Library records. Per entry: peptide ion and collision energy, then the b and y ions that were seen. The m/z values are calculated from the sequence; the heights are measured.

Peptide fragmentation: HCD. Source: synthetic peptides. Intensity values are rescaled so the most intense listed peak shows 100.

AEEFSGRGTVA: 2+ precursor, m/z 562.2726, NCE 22
189.123	29	y2
201.087	100	b2
290.171	1	y3
330.130	58	b3
347.193	4	y4
397.711	2	y8++
462.233	36	y9++
468.215	30	b9++
477.198	20	b4
503.294	3	y5
517.749	67	b10++
526.754	11	y10++
560.315	38	y6
564.230	14	b5
647.347	80	y7
777.353	10	b7
794.416	83	y8
923.458	95	y9
935.422	53	b9
1034.490	7	b10
1052.501	2	y10

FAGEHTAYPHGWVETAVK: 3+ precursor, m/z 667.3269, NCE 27
147.113	80	y1
219.113	34	b2
246.181	16	y2
276.134	14	b3
418.266	22	y4
513.772	18	y9++
556.251	59	b10++
562.298	29	y10++
584.762	41	b11++
729.872	45	y13++
798.402	47	y14++
832.456	24	y7
842.381	30	b15++
877.384	57	b8
877.900	46	b16++
889.478	100	y8
891.434	59	y16++
927.434	47	b17++

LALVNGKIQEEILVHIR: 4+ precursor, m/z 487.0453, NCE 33
175.119	31	y1
185.128	100	b2
213.135	18	y3++
262.669	14	y4++
288.203	24	y2
298.213	18	b3
319.211	13	y5++
375.753	8	y6++
397.281	2	b4
425.262	86	y3
459.945	2	y11+++
478.952	5	y12+++
504.795	2	y8++
516.967	15	y13+++
524.330	99	y4
549.990	6	y14+++
568.825	6	y9++
587.684	4	y15+++
625.367	13	y10++
637.414	99	y5
689.414	13	y11++
696.440	1	b7
717.925	28	y12++
750.498	37	y6
774.946	51	y13++
824.481	27	y14++
879.541	25	y7
1008.584	36	y8
1136.642	39	y9
1249.726	27	y10

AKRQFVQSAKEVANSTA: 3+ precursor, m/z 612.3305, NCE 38
191.103	100	y2
200.139	16	b2
278.135	7	y3
316.187	10	b5++
356.240	16	b3
365.722	29	b6++
429.751	18	b7++
473.267	13	b8++
484.299	17	b4
508.785	29	b9++
572.833	24	b10++
631.367	40	b5
637.354	85	b11++
686.888	44	b12++
722.407	40	b13++
730.436	62	b6
779.428	21	b14++
822.944	9	b15++
858.494	44	b7
945.526	15	b8
1016.564	58	b9
1144.659	7	b10
1273.701	4	b11

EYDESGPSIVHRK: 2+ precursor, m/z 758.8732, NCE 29
147.113	9	y1
293.113	15	b2
303.214	44	y2
408.140	28	b3
418.759	15	y7++
440.273	70	y3
447.269	29	y8++
490.785	43	y9++
537.183	13	b4
539.341	80	y4
555.307	97	y10++
612.820	81	y11++
624.215	11	b5
652.425	14	y5
681.236	8	b6
685.820	48	b12++
694.352	64	y12++
739.457	9	y6
836.510	86	y7
893.532	100	y8
978.405	7	b9
980.564	99	y9
1077.474	7	b10
1109.606	24	y10
1214.532	14	b11
1224.633	42	y11

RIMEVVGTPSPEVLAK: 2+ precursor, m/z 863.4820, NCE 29
147.113	47	y1
218.150	59	y2
331.234	59	y3
430.302	29	y4
530.276	11	b4
629.344	8	b5
648.834	33	b12++
656.398	19	y6
698.369	25	b13++
728.412	42	b6
840.483	31	y8
886.482	100	b8
1070.566	74	b10
1296.662	78	b12
1395.730	60	b13
1508.814	42	b14
1579.851	33	b15

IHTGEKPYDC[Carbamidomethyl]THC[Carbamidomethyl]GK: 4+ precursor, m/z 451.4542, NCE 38
147.113	14	y1
204.134	27	y2
251.116	8	y4++
251.150	100	b2
301.639	4	y5++
352.198	10	b3
364.165	88	y3
379.820	21	y9+++
381.655	17	y6++
409.219	3	b4
422.518	2	y10+++
439.168	17	y7++
484.540	2	y12+++
501.224	52	y4
518.222	4	y13+++
520.700	26	y8++
538.262	5	b5
563.908	1	y14+++
569.226	37	y9++
602.271	26	y5
633.274	8	y10++
666.357	2	b6
726.306	4	y12++
762.302	33	y6
776.830	1	y13++
877.329	50	y7
1040.392	33	y8
1137.445	23	y9